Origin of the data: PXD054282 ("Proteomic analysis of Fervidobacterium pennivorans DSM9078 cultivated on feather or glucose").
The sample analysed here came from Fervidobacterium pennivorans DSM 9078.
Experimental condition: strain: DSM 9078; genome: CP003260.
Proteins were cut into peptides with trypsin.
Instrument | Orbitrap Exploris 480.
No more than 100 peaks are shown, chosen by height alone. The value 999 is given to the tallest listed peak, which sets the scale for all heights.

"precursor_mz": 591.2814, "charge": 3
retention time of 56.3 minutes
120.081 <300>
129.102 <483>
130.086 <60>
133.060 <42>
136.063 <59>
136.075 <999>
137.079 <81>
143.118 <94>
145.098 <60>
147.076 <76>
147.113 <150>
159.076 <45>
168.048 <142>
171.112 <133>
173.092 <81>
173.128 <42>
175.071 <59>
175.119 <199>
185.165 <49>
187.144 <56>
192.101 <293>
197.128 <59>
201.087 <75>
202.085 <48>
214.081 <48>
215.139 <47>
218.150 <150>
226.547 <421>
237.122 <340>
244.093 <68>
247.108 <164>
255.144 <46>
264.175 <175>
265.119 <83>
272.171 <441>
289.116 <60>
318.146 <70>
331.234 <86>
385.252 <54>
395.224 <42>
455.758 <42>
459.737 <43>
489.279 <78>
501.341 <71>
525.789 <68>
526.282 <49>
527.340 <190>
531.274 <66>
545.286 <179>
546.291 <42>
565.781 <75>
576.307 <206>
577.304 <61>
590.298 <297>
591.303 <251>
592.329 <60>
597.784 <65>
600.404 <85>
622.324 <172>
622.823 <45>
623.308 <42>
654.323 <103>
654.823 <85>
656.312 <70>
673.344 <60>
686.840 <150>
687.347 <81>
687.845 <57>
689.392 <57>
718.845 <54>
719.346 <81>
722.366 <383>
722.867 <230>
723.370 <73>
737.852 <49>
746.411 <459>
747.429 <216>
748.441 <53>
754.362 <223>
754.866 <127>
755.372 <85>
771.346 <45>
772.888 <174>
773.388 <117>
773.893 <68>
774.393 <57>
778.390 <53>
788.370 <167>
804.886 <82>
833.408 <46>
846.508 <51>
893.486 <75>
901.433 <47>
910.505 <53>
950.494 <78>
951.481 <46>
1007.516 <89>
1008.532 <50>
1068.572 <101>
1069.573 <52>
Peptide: YTAELM(ox)EEFDVRPR
Confidence: 99%
PTMs: oxidation on M6
Calculated mass: 1770.8247 Da
Mass error: -1.3 ppm
Bonds covered: 10 of 13
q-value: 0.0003
From protein: ATPase component of uncharacterized ABC-type transporter (Ferpe_0005, H9U9H5)
Neutral mass: 1770.822 Da
Order taken from the database: M6-E7, F9-D10, V11-R12
Identified fragments: 175.119 [y1]; 272.171 [y2]; 527.340 [y4]; 264.175 [y4²⁺]; 395.224 [y6²⁺]; 459.737 [y7²⁺]; 597.784 [y9²⁺]; 654.323 [y10²⁺]; 718.845 [y11²⁺]; 754.362 [y12²⁺]; 804.886 [y13²⁺]; 265.119 [b2]; 255.144 [y2-NH3]; 565.781 [y9-CH4SO²⁺]; 622.324 [y10-CH4SO²⁺]; 722.366 [y12-CH4SO²⁺]; 772.888 [y13-CH4SO²⁺]; 247.108 [b2-H2O]; 318.146 [b3-H2O]; 237.122 [a2]; 120.081 [imm F]; 136.075 [imm Y]; 137.079 [imm Y iso1]; 622.823 [y10-CH4SO²⁺ iso1]; 654.823 [y10²⁺ iso1]; 719.346 [y11²⁺ iso1]; 722.867 [y12-CH4SO²⁺ iso1]; 723.370 [y12-CH4SO²⁺ iso2]; 754.866 [y12²⁺ iso1]; 755.372 [y12²⁺ iso2]; 773.388 [y13-CH4SO²⁺ iso1]; 773.893 [y13-CH4SO²⁺ iso2]; 774.393 [y13-CH4SO²⁺ iso3]
Likely co-fragmented peptide: IGTYM(ox)VAVLAK [z=2] - 147.113 [y1]; 171.112 [b2]; 218.150 [y2]; 331.234 [y3]; 501.341 [y5]; 600.404 [y6]; 910.505 [y8]; 1068.572 [y10]